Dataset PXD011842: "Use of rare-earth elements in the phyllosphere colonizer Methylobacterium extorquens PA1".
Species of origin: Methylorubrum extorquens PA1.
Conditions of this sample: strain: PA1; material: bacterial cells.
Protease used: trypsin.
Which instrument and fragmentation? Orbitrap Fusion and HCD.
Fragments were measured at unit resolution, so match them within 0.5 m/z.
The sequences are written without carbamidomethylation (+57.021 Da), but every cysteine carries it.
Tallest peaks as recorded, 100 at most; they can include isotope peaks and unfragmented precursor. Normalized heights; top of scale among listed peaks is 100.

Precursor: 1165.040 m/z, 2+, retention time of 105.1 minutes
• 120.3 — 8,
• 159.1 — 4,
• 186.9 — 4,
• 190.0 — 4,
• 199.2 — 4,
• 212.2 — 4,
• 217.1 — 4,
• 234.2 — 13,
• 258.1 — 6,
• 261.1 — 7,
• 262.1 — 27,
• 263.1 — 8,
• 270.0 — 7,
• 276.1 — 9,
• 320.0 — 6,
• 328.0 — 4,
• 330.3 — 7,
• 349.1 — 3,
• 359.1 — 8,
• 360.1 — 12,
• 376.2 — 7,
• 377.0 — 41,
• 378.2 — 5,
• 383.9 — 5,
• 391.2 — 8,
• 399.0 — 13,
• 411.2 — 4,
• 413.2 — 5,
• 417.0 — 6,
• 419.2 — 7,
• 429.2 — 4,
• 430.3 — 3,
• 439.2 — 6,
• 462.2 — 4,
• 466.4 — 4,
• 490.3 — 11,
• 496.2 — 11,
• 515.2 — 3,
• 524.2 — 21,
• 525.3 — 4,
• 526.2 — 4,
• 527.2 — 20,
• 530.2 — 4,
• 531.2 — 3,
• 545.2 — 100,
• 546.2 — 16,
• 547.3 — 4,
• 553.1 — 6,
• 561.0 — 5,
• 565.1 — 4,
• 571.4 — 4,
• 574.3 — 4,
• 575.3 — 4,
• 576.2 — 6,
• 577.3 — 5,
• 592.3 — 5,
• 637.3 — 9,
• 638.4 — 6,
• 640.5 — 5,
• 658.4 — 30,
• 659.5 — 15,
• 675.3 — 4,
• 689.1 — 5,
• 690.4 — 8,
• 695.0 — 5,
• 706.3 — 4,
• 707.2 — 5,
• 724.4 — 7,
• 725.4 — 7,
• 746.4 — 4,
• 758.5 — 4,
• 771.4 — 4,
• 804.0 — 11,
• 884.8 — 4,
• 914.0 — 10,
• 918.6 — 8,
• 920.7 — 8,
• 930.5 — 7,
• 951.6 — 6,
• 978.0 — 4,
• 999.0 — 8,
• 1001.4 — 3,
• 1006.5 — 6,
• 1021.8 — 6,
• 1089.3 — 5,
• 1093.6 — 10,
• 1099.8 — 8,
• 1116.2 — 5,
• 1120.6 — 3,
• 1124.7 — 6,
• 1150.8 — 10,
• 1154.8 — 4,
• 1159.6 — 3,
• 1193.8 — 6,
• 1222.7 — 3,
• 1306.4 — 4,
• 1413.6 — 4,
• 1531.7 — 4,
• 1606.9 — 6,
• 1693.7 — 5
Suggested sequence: NFDFLSPWEGTDYVLPGDEK
Conf.: 99%
Not ruled out: none
Molecular formula: C108H149N23O35
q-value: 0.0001
Source protein: NADH-quinone oxidoreductase subunit C (nuoC, A9W1N1)
Species: Methylorubrum extorquens
Neutral mass: 2328.065 Da
Fragment ions: 120.3: immonium F; 159.1: immonium W; 234.2: a(2)+; 258.1: y(2)-H2O+; 262.1: b(2)+; 276.1: y(2)+; 349.1: a(3)+; 359.1: b(3)-H2O+; 360.1: b(3)-NH3+; 377.0: b(3)+; 378.2: b(3)+ 13C; 391.2: y(3)+; 496.2: a(4)+; 524.2: b(4)+; 525.3: b(4)+ 13C; 527.2: y(5)-H2O+; 545.2: y(5)+; 546.2: y(5)+ 13C; 637.3: b(5)+; 658.4: y(6)+; 659.5: y(6)+ 13C; 706.3: b(6)-H2O+; 724.4: b(6)+